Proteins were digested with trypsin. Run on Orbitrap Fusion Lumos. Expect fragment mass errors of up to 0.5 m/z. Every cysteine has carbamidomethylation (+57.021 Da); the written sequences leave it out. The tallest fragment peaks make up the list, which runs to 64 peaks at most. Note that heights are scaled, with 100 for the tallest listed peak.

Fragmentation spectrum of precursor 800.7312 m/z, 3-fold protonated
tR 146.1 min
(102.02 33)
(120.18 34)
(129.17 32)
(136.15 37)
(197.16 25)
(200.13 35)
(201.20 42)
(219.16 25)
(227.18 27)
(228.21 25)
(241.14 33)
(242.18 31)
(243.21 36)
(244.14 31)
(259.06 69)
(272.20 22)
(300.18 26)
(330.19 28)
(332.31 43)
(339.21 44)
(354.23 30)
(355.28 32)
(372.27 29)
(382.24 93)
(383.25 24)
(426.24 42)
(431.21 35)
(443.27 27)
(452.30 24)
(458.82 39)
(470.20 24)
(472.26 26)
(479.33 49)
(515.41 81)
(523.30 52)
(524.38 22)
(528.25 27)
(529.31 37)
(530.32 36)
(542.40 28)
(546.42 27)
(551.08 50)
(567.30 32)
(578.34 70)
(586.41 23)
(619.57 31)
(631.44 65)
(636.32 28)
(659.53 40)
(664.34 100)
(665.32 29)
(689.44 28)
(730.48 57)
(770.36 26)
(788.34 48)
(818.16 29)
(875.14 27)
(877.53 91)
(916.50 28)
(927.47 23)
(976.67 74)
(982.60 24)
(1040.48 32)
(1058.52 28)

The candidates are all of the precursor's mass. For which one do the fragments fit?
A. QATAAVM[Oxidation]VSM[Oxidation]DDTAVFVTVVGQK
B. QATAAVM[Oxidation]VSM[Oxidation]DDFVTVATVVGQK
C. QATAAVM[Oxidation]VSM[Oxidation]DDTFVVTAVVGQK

A. b and y ions matched in the spectrum: 15 for A, 11 for B and 11 for C.

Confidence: confident
Ion assignments: 877.53 (y8), 976.67 (y9), 631.44 (y6), 730.48 (y7), 788.34 (b8), 332.31 (y3), 426.24 (b5-NH3), 530.32 (y5), 431.21 (y4), 200.13 (b2), 120.18 (immonium F), 354.23 (b4-H2O), 372.27 (b4), 689.44 (b7), 542.40 (b6), 443.27 (b5), 770.36 (b8-H2O)